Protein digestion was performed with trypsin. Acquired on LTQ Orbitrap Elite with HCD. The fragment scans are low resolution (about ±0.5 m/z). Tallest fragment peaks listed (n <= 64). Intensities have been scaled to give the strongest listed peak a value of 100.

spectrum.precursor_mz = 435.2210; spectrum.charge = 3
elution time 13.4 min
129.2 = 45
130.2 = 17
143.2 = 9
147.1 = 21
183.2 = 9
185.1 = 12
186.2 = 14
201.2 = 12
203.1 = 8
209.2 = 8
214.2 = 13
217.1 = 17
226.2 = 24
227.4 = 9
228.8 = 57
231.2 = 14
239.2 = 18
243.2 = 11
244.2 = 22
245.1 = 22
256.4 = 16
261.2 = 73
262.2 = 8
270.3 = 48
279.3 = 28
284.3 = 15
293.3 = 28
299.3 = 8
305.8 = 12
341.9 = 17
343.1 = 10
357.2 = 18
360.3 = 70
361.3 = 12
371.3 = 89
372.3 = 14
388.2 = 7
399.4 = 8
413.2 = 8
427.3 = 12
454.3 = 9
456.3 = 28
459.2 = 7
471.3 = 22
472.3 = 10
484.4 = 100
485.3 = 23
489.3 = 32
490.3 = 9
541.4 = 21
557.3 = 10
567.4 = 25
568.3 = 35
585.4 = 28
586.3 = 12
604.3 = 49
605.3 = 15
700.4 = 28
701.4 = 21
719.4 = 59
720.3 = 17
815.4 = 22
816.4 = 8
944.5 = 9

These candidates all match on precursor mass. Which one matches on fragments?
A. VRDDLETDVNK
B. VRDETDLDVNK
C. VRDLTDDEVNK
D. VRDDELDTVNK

VRDLTDDEVNK (C). Totals of matched b and y ions: 9 for A, 8 for B, 17 for C and 10 for D.

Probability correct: 0.99
Fragment matches: 147.1 [y1]; 186.2 [b3^2]; 239.2 [b2-NH3]; 244.2 [y2-NH3]; 256.4 [b2]; 261.2 [y2]; 284.3 [b5-H2O^2]; 293.3 [b5^2]; 341.9 [b6-H2O^2]; 360.3 [y3]; 361.3 [y3 13C]; 371.3 [b3]; 372.3 [b3 13C]; 399.4 [b7-H2O^2]; 456.3 [a4]; 471.3 [y4-H2O]; 484.4 [b4]; 485.3 [b4 13C]; 489.3 [y4]; 490.3 [y4 13C]; 567.4 [b5-H2O]; 585.4 [b5]; 586.3 [b5 13C]; 604.3 [y5]; 605.3 [y5 13C]; 700.4 [b6]; 719.4 [y6]; 720.3 [y6 13C]; 815.4 [b7]; 816.4 [b7 13C]; 944.5 [b8]